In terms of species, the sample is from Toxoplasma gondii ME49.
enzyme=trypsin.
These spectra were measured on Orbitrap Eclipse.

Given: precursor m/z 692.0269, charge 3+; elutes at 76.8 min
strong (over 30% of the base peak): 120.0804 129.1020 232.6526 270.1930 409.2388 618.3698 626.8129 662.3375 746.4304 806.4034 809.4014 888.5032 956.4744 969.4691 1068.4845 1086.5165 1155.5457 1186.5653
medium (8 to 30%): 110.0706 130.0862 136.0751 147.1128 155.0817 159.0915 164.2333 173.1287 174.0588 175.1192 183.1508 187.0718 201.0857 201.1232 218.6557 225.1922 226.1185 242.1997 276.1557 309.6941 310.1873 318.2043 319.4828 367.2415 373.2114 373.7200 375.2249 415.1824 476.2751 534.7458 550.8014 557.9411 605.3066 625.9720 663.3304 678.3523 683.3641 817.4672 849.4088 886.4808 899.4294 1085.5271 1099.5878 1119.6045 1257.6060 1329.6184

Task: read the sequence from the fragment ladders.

The precursor at m/z 692.0269 with charge 3+ has a neutral mass of 2073.059 Da.

y ions read from the C-terminal end; the starting point is water plus a proton (19.018):
y1 147.1128: +128.0950 = K
y2 276.1557: +129.0429 = E
y3 375.2249: +99.0692 = V
y4 476.2751: +101.0502 = T
y5 605.3066: +129.0315 = E
y6 662.3375: +57.0309 = G
y7 809.4014: +147.0639 = F
y8 956.4744: +147.0730 = F
y9 1085.5271: +129.0527 = E
y10 1186.5653: +101.0382 = T
y11 1257.6060: +71.0407 = A
From the final y ion to the full peptide (MH+): 816.46 = a gap (residues unknown)

Reading from the N-terminal end, the b series starts at a proton (1.007):
b2 270.1930: +269.1857 = possibly L/I + R (order not shown)
b3 367.2415: +97.0485 = P
b? 618.3698: +251.1283 = a gap (residues unknown)
b? 746.4304: +128.0606 = Q
b? 817.4672: +71.0368 = A
b? 888.5032: +71.0360 = A

The steps fix <269.1857>P<251.1283>QAATEFFGETVEK, where a mass stands for residues that they leave open.

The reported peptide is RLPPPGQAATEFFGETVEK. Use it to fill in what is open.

269.1857 Da is RL, whose residues add up to 269.185.
251.1283 Da is PPG, whose residues add up to 251.127.
The peptide's calculated mass is 2073.053 Da.

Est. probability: 99%
Assignments: 120.0804 (imm F), 129.1020 (y1-H2O), 130.0862 (y1-NH3), 147.1128 (y1), 155.0817 (int. PG), 173.1287 (int. TV-CO), 175.1192 (b3-H2O^2), 187.0718 (int. GE), 201.1232 (int. TV), 232.6526 (b4^2), 242.1997 (a2), 270.1930 (b2), 276.1557 (y2), 309.6941 (b6^2), 367.2415 (b3), 373.7200 (b7^2), 375.2249 (y3), 409.2388 (b8^2), 476.2751 (y4), 534.7458 (y9-NH3^2), 550.8014 (b11-H2O^2), 605.3066 (y5), 618.3698 (b6), 662.3375 (y6), 746.4304 (b7), 809.4014 (y7), 817.4672 (b8), 888.5032 (b9), 956.4744 (y8), 1068.4845 (y9-NH3), 1085.5271 (y9), 1186.5653 (y10), 1257.6060 (y11)